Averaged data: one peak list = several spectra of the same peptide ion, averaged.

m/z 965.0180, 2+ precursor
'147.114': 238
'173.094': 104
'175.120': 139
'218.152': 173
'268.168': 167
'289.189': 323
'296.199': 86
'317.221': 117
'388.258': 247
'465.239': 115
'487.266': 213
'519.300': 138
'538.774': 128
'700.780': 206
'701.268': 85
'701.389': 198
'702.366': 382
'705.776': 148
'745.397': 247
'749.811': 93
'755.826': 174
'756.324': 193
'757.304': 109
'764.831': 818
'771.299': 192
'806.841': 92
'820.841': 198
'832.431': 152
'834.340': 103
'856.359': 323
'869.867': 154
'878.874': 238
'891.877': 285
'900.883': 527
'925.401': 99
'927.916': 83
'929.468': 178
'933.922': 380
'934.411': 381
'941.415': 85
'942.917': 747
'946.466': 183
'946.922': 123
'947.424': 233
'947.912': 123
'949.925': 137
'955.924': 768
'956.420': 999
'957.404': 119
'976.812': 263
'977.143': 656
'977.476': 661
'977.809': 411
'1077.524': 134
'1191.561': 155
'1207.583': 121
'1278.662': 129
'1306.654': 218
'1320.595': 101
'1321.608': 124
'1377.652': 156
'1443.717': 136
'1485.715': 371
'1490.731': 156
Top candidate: ITVVDGGEERADSVLAGLK (60%); or another sequence or form (40%)
Annotated peaks:
'147.114': 238 (y1)
'173.094': 104 (none)
'175.120': 139 (none)
'218.152': 173 (none)
'268.168': 167 (none)
'289.189': 323 (none)
'296.199': 86 (b3-H2O)
'317.221': 117 (y3)
'388.258': 247 (y4)
'465.239': 115 (none)
'487.266': 213 (none)
'519.300': 138 (none)
'538.774': 128 (none)
'700.780': 206 (none)
'701.268': 85 (none)
'701.389': 198 (y14^2+)
'702.366': 382 (none)
'705.776': 148 (none)
'745.397': 247 (none)
'749.811': 93 (none)
'755.826': 174 (none)
'756.324': 193 (none)
'757.304': 109 (none)
'764.831': 818 (none)
'771.299': 192 (none)
'806.841': 92 (none)
'820.841': 198 (none)
'832.431': 152 (none)
'834.340': 103 (none)
'856.359': 323 (none)
'869.867': 154 (none)
'878.874': 238 (none)
'891.877': 285 (none)
'900.883': 527 (none)
'925.401': 99 (none)
'927.916': 83 (none)
'929.468': 178 (none)
'933.922': 380 (none)
'934.411': 381 (none)
'941.415': 85 (none)
'942.917': 747 (none)
'946.466': 183 (none)
'946.922': 123 (none)
'947.424': 233 (none)
'947.912': 123 (none)
'949.925': 137 (none)
'955.924': 768 (none)
'956.420': 999 (none)
'957.404': 119 (none)
'976.812': 263 (none)
'977.143': 656 (none)
'977.476': 661 (none)
'977.809': 411 (none)
'1077.524': 134 (none)
'1191.561': 155 (none)
'1207.583': 121 (none)
'1278.662': 129 (none)
'1306.654': 218 (none)
'1320.595': 101 (none)
'1321.608': 124 (none)
'1377.652': 156 (none)
'1443.717': 136 (none)
'1485.715': 371 (none)
'1490.731': 156 (none)

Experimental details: Sample: Escherichia coli. The peptide ions were fragmented by HCD.